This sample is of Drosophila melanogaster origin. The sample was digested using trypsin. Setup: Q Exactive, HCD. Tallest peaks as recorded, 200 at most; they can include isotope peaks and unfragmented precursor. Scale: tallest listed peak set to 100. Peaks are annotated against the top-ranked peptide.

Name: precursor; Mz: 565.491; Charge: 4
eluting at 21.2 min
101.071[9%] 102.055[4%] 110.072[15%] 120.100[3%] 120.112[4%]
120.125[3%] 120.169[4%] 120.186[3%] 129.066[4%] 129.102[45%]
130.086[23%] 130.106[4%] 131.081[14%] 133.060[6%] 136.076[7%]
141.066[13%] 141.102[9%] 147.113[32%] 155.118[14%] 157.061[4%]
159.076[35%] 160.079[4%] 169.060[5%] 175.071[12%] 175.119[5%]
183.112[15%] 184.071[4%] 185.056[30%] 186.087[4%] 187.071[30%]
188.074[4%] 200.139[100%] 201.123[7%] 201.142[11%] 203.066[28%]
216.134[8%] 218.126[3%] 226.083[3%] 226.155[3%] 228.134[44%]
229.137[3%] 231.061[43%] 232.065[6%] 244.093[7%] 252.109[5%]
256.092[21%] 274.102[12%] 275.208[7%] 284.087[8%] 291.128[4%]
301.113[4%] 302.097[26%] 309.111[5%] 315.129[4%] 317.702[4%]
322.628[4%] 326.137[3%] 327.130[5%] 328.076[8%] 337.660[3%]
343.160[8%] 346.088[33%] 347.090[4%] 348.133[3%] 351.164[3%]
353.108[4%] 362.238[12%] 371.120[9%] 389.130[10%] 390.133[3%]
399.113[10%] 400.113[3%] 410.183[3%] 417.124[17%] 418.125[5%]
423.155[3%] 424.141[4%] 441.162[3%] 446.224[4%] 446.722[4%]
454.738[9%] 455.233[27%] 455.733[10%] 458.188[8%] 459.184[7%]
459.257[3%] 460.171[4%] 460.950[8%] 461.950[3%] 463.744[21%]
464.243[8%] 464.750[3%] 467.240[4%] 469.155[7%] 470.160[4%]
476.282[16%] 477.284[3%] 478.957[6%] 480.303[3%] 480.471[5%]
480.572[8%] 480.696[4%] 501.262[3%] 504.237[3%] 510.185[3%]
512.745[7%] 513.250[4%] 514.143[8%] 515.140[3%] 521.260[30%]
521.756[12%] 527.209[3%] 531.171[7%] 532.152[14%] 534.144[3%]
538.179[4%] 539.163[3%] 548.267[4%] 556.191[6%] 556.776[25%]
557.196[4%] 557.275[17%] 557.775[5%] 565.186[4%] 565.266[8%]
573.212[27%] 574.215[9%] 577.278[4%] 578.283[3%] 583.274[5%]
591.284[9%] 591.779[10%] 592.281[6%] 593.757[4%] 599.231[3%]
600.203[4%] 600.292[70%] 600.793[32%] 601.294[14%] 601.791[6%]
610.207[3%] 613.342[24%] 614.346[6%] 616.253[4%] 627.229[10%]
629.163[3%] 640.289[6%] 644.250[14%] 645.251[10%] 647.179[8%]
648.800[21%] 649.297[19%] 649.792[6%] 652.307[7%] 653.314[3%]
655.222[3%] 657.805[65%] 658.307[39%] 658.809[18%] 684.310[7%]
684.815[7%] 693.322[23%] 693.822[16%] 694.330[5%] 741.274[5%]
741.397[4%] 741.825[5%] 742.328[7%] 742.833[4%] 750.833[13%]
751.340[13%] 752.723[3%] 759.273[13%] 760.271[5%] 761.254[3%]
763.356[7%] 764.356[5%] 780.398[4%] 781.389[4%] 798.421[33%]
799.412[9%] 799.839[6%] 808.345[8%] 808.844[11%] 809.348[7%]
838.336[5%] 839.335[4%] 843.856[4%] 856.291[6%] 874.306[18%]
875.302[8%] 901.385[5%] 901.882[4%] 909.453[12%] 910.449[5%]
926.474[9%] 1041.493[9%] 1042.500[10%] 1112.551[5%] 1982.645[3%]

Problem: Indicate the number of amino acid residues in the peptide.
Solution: 21 residues long.

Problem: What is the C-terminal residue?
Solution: The residue is lysine (K).

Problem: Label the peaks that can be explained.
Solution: 200.14 (a2), 600.29 (y11^2), 657.81 (y12^2), 129.10 (y1-H2O), 228.13 (b2), 231.06 (int DD), 658.31 (y12^2+i), 159.08 (int SA), 346.09 (int DDD), 798.42 (y7), 147.11 (y1), 600.79 (y11^2+i), 185.06 (int DS-H2O), 521.26 (y9^2), 187.07 (int DA), 203.07 (int DS), 573.21 (b5), 455.23 (y8-NH3^2), 302.10 (int DDA), 556.78 (y10^2), 613.34 (y5), 693.32 (y13^2), 130.09 (y1-NH3), 256.09 (int ADS-H2O), 648.80 (y12-H2O^2), 463.74 (y8^2), 649.30 (y12-H2O^2+i), 658.81 (y12^2+2i), 874.31 (b8), 557.28 (y10^2+i), 417.12 (int DDDA), 476.28 (y4), 693.82 (y13^2+i), 110.07 (immonium H), 601.29 (y11^2+2i), 131.08 (int SA-CO), 644.25 (b6), 750.83 (y14^2), 141.07 (int SA-H2O), 759.27 (b7), 751.34 (y14^2+i), 521.76 (y9^2+i), 274.10 (int ADS), 175.07 (int DS-CO), 362.24 (y3), 909.45 (y8-NH3), 808.84 (y15^2+i), 201.14 (a2+i), 591.78 (y11-NH3^2), 645.25 (b6+i), 1042.50 (y9+i), 455.73 (y8-NH3^2+i), 627.23 (b6-NH3), 389.13 (int DADS), 591.28 (y11-H2O^2), 1041.49 (y9), 926.47 (y8), 454.74 (y8-H2O^2), 574.22 (b5+i), 101.07 (immonium Q), 458.19 (b4), 808.35 (y15^2), 464.24 (y8^2+i), 343.16 (b3), 216.13 (int SK), 875.30 (b8+i), 512.75 (y9-NH3^2), 742.33 (y14-NH3^2), 244.09 (int DQ), 684.82 (y13-NH3^2), 275.21 (y2), 684.31 (y13-H2O^2), 809.35 (y15^2+2i), 856.29 (b8-H2O), 556.19 (b5-NH3), 601.79 (y11^2+3i), 614.35 (y5+i), 592.28 (y11-NH3^2+i), 799.84 (y15-NH3^2), 232.07 (int DD+i), 910.45 (y8-NH3+i), 741.83 (y14-H2O^2), 1112.55 (y10), 557.78 (y10^2+2i), 760.27 (b7+i), 741.27 (b7-H2O), 901.39 (y17^2), 418.13 (int DDDA+i), 252.11 (int HN), 186.09 (int QG), 781.39 (y7-NH3), 301.11 (int DQG), 742.83 (y14-NH3^2+i), 901.88 (y17^2+i), 188.07 (int DA+i), 780.40 (y7-H2O), 347.09 (int DDD+i), 741.40 (y6), 160.08 (int SA+i), 557.20 (b5-NH3+i), 548.27 (y10-NH3^2), 843.86 (y16^2), 513.25 (y9-NH3^2+i), 130.11 (y1-H2O+i), 616.25 (a6), 315.13 (int ADQ), 390.13 (int DADS+i), 477.28 (y4+i), 326.14 (b3-NH3), 459.26 (y4-NH3), 441.16 (b4-NH3), 229.14 (b2+i)

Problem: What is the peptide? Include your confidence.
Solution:
1) NIDDDADDADSADQGQHNSKK, 0.99